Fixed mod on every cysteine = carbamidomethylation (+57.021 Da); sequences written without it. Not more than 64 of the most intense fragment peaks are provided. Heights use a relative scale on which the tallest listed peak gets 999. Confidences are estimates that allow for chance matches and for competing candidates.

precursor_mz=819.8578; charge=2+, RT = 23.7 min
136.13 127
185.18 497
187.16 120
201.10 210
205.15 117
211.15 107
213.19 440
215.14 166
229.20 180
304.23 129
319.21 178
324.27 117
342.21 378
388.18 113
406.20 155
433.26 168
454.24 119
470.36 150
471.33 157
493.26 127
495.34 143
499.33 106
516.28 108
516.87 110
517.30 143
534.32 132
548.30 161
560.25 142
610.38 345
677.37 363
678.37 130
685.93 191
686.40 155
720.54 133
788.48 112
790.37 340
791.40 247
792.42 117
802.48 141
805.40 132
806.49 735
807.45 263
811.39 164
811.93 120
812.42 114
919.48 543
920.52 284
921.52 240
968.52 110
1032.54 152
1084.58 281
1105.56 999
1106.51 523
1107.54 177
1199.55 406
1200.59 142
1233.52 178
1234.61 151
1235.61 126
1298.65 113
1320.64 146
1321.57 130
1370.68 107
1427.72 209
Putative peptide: FGNSQWEIEDEER (99%)
Modified residues: none; Elemental formula: C70H99N19O27; Theoretical neutral mass: 1637.6958 Da; Bonds covered: 10 of 12; Protein match: Uncharacterized protein (Nmar_0636, A9A3A3); Location: 115-127; Protein's organism: Nitrosopumilus maritimus; Neutral mass: 1637.701 Da; Order not fixed by the main ion series: F1-G2, E12-R13
Annotated peaks: {"304.23": "y_2", "433.26": "y_3", "548.30": "y_4", "677.37": "y_5", "790.37": "y_6", "919.48": "y_7", "1105.56": "y_8", "1233.52": "y_9", "1320.64": "y_10", "205.15": "b_2", "319.21": "b_3", "406.20": "b_4", "534.32": "b_5", "187.16": "b_2-18", "388.18": "b_4-18", "516.28": "b_5-18", "517.30": "b_5-17", "678.37": "y_5 M+1", "920.52": "y_7 M+1", "1106.51": "y_8 M+1", "1234.61": "y_9 M+1", "1321.57": "y_10 M+1"}

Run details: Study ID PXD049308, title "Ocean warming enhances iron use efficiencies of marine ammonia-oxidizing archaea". The sample comes from Nitrosopumilus maritimus SCM1. Sample conditions: strain: SCM1; material: whole cells; medium: trace metal clean medium with 1 mM ammonia. The protease here was trypsin. Source instrument: Orbitrap Fusion. Fragment masses are of low resolution, good to about 0.5 m/z.